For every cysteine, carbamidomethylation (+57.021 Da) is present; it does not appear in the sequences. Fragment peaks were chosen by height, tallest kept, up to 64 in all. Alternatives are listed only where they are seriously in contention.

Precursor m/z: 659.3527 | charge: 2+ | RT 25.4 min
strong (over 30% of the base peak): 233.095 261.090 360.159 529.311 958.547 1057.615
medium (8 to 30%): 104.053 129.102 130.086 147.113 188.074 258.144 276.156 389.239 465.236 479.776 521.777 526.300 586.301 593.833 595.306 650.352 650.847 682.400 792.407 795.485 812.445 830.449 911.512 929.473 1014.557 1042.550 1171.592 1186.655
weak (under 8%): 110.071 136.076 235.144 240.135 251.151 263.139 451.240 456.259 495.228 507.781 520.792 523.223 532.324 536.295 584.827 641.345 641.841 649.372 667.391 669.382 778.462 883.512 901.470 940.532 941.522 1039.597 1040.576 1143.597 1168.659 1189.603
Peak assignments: immonium M at 104.053, immonium H at 110.071, y1-H2O at 129.102, y1-NH3 at 130.086, immonium Y at 136.076, y1 at 147.113, a2 at 233.095, internal VY-CO at 235.144, internal HL at 251.151, y2-H2O at 258.144, b2 at 261.090, internal VY at 263.139, y2 at 276.156, b3 at 360.159, y3 at 389.239, b7++ at 465.236, y7++ at 479.776, a4 at 495.228, b8++ at 521.777, b4 at 523.223, y4 at 526.300, y8++ at 529.311, internal VYIR at 532.324, internal RHLE at 536.295, y9-H2O++ at 584.827, b9++ at 586.301, y9++ at 593.833, precursor-H2O++ at 650.352, y5 at 682.400, y6-NH3 at 778.462, b6 at 792.407, y6 at 795.485, a7 at 901.470, b7 at 929.473, y7-H2O at 940.532, y7-NH3 at 941.522, y7 at 958.547, a8 at 1014.557, y8-H2O at 1039.597, b8 at 1042.550, y8 at 1057.615, a9 at 1143.597, b9 at 1171.592, y9 at 1186.655
Top candidate: MEVYIRHLEK (0.99)
Formula: C59H96N16O16S
Theoretical neutral mass: 1316.6911 Da
Mass error: -0.2 ppm
Explained intensity: 85%
Cleavages seen: 9 of 9

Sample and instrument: Fragmentation technique: HCD. No biological sample was used; the peptides were synthesised.